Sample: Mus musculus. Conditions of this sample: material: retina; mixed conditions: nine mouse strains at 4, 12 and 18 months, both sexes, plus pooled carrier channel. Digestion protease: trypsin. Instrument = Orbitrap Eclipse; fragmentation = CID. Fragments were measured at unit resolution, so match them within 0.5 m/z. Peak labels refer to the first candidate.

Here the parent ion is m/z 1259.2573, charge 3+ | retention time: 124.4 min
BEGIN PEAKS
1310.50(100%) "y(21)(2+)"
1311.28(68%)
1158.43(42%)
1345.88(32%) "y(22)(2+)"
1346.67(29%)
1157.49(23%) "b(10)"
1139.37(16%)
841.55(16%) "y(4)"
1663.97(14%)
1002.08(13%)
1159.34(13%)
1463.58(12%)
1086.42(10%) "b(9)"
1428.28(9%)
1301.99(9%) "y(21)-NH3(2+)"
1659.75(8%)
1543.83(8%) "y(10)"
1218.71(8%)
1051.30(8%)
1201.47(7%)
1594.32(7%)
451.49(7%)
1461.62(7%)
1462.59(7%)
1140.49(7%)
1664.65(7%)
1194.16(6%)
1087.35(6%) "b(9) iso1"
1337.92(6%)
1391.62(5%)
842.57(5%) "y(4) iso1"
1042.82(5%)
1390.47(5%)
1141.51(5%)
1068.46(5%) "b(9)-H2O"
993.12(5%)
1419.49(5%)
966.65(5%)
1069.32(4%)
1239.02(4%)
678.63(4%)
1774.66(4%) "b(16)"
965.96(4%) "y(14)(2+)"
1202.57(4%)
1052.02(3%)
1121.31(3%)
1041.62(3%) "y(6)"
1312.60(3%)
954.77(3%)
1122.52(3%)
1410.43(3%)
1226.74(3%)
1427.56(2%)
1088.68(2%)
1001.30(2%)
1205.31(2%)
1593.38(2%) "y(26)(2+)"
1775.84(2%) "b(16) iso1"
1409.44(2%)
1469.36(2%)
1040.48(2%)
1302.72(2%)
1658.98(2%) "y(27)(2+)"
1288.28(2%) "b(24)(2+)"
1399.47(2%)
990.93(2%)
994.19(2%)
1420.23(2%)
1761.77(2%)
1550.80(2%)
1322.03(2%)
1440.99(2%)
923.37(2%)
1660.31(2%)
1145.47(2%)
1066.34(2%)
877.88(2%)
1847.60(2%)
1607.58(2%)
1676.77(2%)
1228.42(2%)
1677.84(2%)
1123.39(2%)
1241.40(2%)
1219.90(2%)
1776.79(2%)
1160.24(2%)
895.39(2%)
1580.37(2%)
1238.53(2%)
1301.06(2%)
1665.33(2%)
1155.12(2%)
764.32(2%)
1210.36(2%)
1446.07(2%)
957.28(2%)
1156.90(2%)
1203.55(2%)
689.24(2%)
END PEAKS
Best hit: SSWVMTC(+57.02)AYAPSGNYVAC(+57.02)GGLDNIC(+57.02)SIYNLK(+304.21), probability 0.99
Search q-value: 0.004